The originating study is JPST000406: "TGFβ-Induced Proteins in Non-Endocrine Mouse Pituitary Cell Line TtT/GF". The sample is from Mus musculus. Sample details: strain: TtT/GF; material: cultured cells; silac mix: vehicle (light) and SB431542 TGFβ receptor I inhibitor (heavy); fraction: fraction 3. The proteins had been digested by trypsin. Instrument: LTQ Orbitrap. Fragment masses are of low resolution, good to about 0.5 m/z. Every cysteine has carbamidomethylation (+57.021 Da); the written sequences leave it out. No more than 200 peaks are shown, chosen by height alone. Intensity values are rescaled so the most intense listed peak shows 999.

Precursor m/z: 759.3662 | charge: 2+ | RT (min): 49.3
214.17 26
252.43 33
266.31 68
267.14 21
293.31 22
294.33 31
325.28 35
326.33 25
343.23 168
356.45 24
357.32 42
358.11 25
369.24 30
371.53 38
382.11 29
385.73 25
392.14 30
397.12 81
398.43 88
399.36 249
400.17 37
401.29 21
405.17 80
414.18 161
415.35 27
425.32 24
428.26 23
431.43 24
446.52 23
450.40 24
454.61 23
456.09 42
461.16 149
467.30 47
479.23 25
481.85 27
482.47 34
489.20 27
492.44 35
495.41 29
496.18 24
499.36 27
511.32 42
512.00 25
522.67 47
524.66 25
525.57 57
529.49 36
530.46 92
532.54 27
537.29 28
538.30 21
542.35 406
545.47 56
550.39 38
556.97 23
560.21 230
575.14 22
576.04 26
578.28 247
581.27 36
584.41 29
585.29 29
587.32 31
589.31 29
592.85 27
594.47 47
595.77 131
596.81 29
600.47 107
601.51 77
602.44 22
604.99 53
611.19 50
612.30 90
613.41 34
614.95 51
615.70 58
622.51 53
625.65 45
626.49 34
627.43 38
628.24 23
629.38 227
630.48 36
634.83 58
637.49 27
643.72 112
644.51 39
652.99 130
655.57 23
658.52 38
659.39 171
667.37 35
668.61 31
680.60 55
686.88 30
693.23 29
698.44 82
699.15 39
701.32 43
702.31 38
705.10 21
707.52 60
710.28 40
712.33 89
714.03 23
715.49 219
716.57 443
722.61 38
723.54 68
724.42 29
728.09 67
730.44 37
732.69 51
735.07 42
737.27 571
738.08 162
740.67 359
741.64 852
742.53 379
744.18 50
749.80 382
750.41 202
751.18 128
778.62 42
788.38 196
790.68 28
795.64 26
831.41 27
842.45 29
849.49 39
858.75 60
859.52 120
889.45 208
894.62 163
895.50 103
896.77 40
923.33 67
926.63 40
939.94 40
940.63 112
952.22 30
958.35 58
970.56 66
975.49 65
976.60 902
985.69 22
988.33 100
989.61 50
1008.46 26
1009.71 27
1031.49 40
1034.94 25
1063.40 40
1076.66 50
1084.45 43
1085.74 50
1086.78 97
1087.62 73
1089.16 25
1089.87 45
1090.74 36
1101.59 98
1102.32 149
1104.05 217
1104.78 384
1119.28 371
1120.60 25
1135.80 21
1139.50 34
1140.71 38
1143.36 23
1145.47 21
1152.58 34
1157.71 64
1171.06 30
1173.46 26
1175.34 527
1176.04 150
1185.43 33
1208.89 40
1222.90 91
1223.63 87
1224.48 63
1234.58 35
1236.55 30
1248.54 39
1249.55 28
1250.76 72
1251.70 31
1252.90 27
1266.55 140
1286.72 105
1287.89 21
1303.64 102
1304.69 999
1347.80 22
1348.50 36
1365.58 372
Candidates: {"NVEAQSTEEMFVK[+6.0201]": "99%"}
Molecular formula: C58[13C]6H102N16O24S | Precursor mass error: +0.2 ppm | Intensity explained: 39% | Bond coverage: 11 of 12 | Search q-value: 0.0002 | Source protein: Leukocyte surface antigen CD47 (Cd47, Q61735) | Protein positions: 45-57 | Protein's organism: Mus musculus | Observed mass: 1516.718 Da | Stretches of unproven order: N1-V2
Fragment ions: {"399.36": "y3", "530.46": "y4", "659.39": "y5", "788.38": "y6", "889.45": "y7", "976.60": "y8", "1104.78": "y9", "1175.34": "y10", "1304.69": "y11", "652.99": "y11++", "214.17": "b2", "343.23": "b3", "414.18": "b4", "542.35": "b5", "629.38": "b6", "730.44": "b7", "859.52": "b8", "988.33": "b9", "1119.28": "b10", "1266.55": "b11", "1365.58": "b12", "1286.72": "y11-H2O", "325.28": "b3-H2O", "397.12": "b4-NH3", "612.30": "b6-NH3", "712.33": "b7-H2O", "842.45": "b8-NH3", "1101.59": "b10-H2O", "1248.54": "b11-H2O", "750.41": "precursor-H2O++", "400.17": "y3 isotope", "415.35": "b4 isotope", "613.41": "b6-NH3 isotope", "630.48": "b6 isotope", "1287.89": "y11-H2O isotope"}